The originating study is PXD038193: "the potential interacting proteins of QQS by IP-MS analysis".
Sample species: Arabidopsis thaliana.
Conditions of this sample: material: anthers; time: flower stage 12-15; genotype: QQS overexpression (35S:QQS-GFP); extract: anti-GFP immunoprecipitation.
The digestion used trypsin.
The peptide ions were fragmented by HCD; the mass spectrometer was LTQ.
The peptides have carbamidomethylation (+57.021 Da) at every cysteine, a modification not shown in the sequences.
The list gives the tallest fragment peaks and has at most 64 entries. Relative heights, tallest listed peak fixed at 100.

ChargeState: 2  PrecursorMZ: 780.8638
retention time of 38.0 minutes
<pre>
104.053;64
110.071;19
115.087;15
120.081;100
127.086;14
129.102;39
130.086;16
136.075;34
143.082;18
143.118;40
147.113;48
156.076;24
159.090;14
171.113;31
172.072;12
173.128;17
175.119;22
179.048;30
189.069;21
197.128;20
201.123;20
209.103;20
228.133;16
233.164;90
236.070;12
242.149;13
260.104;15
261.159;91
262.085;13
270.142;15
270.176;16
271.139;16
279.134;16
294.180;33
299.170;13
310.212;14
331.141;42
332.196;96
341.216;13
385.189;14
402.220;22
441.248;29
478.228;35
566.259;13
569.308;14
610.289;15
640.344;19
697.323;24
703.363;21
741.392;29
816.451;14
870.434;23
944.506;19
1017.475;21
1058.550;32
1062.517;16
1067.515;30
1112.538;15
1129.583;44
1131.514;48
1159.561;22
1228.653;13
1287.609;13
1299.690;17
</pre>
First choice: AAMGVNM(ox)ETAQFFK
Match probability: 99%
Alternative assignments: n/a
Modified residues: oxidation on M7 | Molecular formula: C68H105N17O21S2 | Calculated mass: 1559.7112 Da | Precursor mass error: +1.2 ppm | Share of listed intensity explained: 37% | Backbone bonds with an ion: 12 of 13 | Termini: one end was not made by the enzyme | Stretches of unproven order: none
Matched peaks: 147.113 = y1, 294.180 = y2, 441.248 = y3, 569.308 = y4, 640.344 = y5, 741.392 = y6, 870.434 = y7, 1017.475 = y8, 1131.514 = y9, 566.259 = y9^2, 1287.609 = y11, 143.082 = b2, 331.141 = b4, 129.102 = y1-H2O, 130.086 = y1-NH3, 1067.515 = y9-CH4SO, 115.087 = a2, 260.104 = int(AMG), 271.139 = int(GVN), 104.053 = immonium M, 120.081 = immonium F